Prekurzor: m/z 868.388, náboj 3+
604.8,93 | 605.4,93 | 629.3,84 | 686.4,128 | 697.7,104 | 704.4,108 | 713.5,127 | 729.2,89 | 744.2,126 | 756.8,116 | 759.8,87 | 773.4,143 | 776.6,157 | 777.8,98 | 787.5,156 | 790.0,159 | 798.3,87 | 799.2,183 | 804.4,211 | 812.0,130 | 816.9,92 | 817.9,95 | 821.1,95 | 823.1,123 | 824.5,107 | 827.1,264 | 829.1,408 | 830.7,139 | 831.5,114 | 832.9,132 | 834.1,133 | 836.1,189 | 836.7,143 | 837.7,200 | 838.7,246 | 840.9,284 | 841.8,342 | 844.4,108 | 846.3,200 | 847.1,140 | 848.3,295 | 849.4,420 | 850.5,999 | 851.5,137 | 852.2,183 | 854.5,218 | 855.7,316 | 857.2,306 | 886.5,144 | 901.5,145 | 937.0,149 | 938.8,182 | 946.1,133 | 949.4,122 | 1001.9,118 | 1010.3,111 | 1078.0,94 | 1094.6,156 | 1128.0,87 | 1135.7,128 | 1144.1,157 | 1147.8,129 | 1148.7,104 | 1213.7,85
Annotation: 841.8 b16-H2O²⁺, 838.7 y16²⁺, 1144.1 b22²⁺, 1094.6 b21²⁺, 946.1 y18²⁺
Best candidate: VNGENAQSQSQGQQDEEEDGGVLGK
Probability correct: 60%
Observed mass: 2602.142 Da

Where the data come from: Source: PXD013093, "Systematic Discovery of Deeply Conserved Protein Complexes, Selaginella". Source organism: Selaginella moellendorffii. Sample details: run type: fraction series; material: green tissue; extract: native protein extract, size exclusion chromatography; fraction: SEC fraction 03. The proteins were cleaved with trypsin. Spectra from Orbitrap Fusion Lumos. Fragments were measured at unit resolution, so match them within 0.5 m/z.